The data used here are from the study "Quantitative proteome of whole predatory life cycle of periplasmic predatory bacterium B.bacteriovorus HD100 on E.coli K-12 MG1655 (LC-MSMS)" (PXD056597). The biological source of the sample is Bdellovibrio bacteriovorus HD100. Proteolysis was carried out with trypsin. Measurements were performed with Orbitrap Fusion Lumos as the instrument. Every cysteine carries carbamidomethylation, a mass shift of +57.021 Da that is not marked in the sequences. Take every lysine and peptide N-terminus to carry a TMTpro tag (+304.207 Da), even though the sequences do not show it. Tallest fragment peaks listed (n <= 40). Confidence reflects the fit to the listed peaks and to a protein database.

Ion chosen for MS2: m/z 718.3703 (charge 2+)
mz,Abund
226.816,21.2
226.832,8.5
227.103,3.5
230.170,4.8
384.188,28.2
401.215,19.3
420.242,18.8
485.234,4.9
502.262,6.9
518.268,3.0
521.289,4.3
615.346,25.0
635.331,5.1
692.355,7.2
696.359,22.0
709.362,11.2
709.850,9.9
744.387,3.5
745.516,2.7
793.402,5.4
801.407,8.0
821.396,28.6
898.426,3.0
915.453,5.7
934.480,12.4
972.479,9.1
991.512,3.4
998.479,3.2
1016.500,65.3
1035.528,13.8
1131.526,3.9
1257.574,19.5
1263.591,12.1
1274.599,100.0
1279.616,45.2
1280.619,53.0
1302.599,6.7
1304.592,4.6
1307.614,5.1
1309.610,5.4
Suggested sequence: DTNGELTPER (99%)
Matched intensity: 45% | Bond coverage: 7 of 9 | Measured neutral mass: 1434.726 Da
Ions assigned: y9 at 1016.500, b5 at 821.396, y3-NH3 at 384.188, y5 at 615.346, y3 at 401.215, b1 at 420.242, b7 at 1035.528, b6 at 934.480, parent-H2O 2+ at 709.362, y7 at 801.407, b4 at 692.355, y4 at 502.262, y8 at 915.453, a5 at 793.402, b3 at 635.331, y4-NH3 at 485.234, b2 at 521.289, PE internal at 227.103, y6 at 744.387, y8-NH3 at 898.426